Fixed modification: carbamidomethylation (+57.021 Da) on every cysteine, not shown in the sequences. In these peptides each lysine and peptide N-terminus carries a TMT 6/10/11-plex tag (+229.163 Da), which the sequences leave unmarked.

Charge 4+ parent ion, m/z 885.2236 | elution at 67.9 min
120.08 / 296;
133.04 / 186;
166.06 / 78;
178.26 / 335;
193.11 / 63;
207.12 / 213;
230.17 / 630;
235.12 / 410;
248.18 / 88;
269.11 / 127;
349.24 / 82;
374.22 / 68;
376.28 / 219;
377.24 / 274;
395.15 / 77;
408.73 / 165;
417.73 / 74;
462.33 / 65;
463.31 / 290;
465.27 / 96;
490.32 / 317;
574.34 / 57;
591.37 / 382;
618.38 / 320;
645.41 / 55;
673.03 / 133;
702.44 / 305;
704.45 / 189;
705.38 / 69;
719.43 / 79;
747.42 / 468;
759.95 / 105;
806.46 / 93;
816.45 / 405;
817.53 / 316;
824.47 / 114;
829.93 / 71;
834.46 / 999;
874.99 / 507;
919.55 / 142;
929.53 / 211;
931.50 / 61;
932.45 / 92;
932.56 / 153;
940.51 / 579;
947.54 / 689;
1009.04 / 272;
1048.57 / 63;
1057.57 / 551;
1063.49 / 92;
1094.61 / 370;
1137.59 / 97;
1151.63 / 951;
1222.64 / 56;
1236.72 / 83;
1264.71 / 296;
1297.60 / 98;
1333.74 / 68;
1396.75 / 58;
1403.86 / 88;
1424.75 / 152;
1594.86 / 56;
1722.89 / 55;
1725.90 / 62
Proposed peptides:
* FIQESIFGICPHMTEDNKDLIQSK (prob. 0.99)
Intensity explained: 90% | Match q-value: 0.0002
Interpreted peaks:
120.08	immonium F
133.04	immonium C(cam)
207.12	int. PH-CO
230.17	intact tag
235.12	int. PH
269.11	int. HM
349.24	a1
376.28	y1
377.24	b1
395.15	int. CPH
462.33	a2
463.31	y2
490.32	b2
574.34	y3-NH3
591.37	y3
618.38	b3
645.41	y7++
673.03	y13+++
702.44	y8++
704.45	y4
705.38	y14+++
719.43	a4
747.42	b4
759.95	y9++
806.46	a5
816.45	b5-H2O
817.53	y5
824.47	y10++
829.93	b12++
834.46	b5
874.99	y11++
919.55	a6
929.53	b6-H2O
931.50	y12-H2O++
932.56	y6
940.51	y12++
947.54	b6
1009.04	y13++
1048.57	y14-H2O++
1057.57	y14++
1094.61	b7
1137.59	y15++
1151.63	b8
1222.64	y17++
1236.72	a9
1264.71	b9
1396.75	a10
1403.86	y8
1424.75	b10

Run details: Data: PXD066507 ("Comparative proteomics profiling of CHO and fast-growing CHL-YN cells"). Organism of origin: Cricetulus griseus. Recorded for this sample: tmt channels: CHO-K1-IgG cells, CHL-YN-IgG cells, lung tissue (triplicates); fraction: 12. The proteins had been digested by trypsin. Measured on Orbitrap Fusion Lumos (HCD).